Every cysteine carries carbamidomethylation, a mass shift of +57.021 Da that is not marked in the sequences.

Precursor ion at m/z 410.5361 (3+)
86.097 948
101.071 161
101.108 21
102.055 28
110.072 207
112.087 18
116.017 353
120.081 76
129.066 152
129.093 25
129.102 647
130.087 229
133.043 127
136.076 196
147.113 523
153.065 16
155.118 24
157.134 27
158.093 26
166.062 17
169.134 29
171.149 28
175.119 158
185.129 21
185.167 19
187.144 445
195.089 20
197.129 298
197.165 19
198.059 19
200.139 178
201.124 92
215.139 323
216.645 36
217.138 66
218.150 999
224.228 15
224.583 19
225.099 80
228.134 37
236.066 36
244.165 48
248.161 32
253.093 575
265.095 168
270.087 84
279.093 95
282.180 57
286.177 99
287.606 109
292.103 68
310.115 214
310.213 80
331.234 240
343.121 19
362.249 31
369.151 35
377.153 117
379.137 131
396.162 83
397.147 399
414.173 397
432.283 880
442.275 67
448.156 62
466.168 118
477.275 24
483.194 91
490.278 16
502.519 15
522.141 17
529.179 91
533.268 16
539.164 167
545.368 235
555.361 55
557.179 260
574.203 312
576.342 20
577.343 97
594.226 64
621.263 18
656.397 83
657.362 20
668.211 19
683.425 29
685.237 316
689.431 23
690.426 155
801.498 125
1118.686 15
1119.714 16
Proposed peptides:
  DHGSCQITIAK, 99%
Modified residues: only the fixed ones | Theoretical neutral mass: 1228.5870 Da | Precursor error: -0.4 ppm | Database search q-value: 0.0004 | Protein: 40S ribosomal protein S21 (SMACR_04909, A0A8S8ZQD3) | Residues: 28-38 | Organism: Sordaria macrospora
Peak labels:
86.097	immonium L/I
101.071	immonium Q
101.108	immonium K
110.072	immonium H
129.102	y1-H2O
130.087	y1-NH3
133.043	immonium C(cam)
147.113	y1
157.134	internal IA-CO
185.129	internal IA
187.144	internal IT-CO
195.089	internal HG
197.129	internal IT-H2O
200.139	y2-H2O
201.124	y2-NH3
215.139	internal IT
216.645	y4++
218.150	y2
225.099	a2
253.093	b2
270.087	b5-H2O++
279.093	b5++
286.177	internal TIA
292.103	b3-H2O
310.115	b3
331.234	y3
343.121	b6++
369.151	a4
379.137	b4-H2O
397.147	b4
432.283	y4
539.164	b5-H2O
545.368	y5
557.179	b5
656.397	y6-NH3
668.211	b6-NH3
685.237	b6

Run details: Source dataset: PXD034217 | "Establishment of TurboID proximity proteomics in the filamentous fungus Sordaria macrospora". The origin of the sample is Sordaria macrospora. The sample: material: mycelium; medium: Sordaria Westergaard's medium with 50 nM biotin and 40 mg/L arginine; time: 4 days growth; treatment: biotin boost 10 µM, 30 min; extract: biotin affinity purification (Strep-Tactin). Digest: trypsin. Spectra were acquired on Q Exactive HF. Where isotope peaks gave a fragment's charge, it was converted to its singly charged m/z.